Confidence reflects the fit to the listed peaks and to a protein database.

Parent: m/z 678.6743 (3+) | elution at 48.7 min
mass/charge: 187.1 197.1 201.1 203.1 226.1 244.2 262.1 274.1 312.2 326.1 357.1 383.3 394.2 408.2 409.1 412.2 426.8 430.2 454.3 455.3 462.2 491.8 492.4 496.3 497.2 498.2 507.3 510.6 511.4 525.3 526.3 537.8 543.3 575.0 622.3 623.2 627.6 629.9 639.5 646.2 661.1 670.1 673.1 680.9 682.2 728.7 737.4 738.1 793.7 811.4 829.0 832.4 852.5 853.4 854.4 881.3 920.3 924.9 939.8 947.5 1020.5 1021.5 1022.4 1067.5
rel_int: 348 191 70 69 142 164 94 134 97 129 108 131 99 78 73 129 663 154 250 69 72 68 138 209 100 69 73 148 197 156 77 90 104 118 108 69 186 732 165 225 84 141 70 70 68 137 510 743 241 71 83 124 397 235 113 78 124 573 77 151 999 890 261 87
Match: SVSSSLPVEGAPAPQMPHSR, high
Modified residues: none; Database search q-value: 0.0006; Source protein: 3'-5' exoribonuclease 1 (Eri1, Q7TMF2); Organism: Mus musculus; Observed mass: 2033.001 Da; Peptide ends: one end was not made by the enzyme; Order taken from the database: S1-V2, S4-L6, P7-V8, G10-A11, P14-M16, P17-H18, S19-R20
Peak identities: 262.1 [y2] | 496.3 [y4] | 852.5 [y7] | 462.2 [y8 2+] | 1020.5 [y9] | 575.0 [y11 2+] | 639.5 [y12 2+] | 737.4 [y14 2+] | 881.3 [y17 2+] | 924.9 [y18 2+] | 187.1 [b2] | 274.1 [b3] | 430.2 [b5-H2O] | 543.3 [b6-H2O] | 426.8 [y12 3+ or y7 2+] | 853.4 [y7 isotope]

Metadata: Sample species: Mus musculus. Sample conditions: material: oncogene-expressing (E1A, HRas G12V) mouse embryonic fibroblasts; genotype: Rnf144b knockdown (shRNA); medium: DMEM with 10% FBS. enzyme=trypsin. Precursors were fragmented using HCD; instrument: Orbitrap Eclipse. Fragment m/z values are accurate only to about 0.5.